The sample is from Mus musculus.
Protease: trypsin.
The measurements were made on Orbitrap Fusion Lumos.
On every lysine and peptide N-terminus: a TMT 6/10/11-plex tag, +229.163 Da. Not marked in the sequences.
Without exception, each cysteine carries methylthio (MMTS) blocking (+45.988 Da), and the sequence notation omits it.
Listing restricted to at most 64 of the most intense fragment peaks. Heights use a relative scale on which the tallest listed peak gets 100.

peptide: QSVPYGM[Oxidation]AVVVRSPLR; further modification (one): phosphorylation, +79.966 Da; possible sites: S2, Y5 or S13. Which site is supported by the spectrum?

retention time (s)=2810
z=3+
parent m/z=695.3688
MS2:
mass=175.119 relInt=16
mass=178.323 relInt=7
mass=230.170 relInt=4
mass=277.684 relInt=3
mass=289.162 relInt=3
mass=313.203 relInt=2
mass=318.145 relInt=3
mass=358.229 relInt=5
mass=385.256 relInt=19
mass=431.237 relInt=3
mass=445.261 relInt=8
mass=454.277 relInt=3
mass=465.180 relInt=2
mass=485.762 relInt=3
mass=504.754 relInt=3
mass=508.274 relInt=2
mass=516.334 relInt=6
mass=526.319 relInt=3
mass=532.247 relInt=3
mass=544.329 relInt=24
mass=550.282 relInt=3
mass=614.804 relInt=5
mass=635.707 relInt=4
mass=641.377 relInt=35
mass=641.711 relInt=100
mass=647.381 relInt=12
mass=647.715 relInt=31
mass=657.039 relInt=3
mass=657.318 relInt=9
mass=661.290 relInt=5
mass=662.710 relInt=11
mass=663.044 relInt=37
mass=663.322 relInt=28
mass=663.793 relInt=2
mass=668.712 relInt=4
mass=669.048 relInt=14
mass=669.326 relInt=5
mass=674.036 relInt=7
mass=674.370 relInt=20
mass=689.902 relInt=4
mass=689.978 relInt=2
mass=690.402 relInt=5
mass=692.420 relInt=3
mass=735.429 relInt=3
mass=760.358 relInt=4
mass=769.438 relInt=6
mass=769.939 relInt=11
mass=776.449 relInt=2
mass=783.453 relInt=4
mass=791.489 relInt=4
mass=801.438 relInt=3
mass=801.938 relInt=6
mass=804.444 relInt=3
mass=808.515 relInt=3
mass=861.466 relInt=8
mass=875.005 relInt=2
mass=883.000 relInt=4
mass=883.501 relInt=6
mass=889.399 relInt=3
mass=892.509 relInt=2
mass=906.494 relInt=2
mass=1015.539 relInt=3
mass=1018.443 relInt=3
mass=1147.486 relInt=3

So it is S13: QSVPYGM[Oxidation]AVVVRS[Phospho]PLR. Judged by b5 at 804.444, b6 at 861.466 and y7 at 906.494, the fit is to S13 and not to Y5. On the basis of b2 at 445.261, b3 at 544.329 and b4 at 641.377, the site that fits is S13, not S2.

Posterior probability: 99%
Fragment matches: {"175.119": "y1", "230.170": "tag ion", "318.145": "internal PYG", "358.229": "b1", "385.256": "y3", "445.261": "b2", "454.277": "y4-H3PO4", "465.180": "internal PYGM[Oxidation]", "516.334": "a3", "526.319": "b3-H2O", "544.329": "b3", "641.377": "b4", "662.710": "p-H3PO4+++", "674.036": "p-CH4SO+++", "776.449": "a5", "801.438": "b13-H3PO4++", "804.444": "b5", "808.515": "y7-H3PO4", "861.466": "b6", "906.494": "y7", "1015.539": "b8-CH4SO"}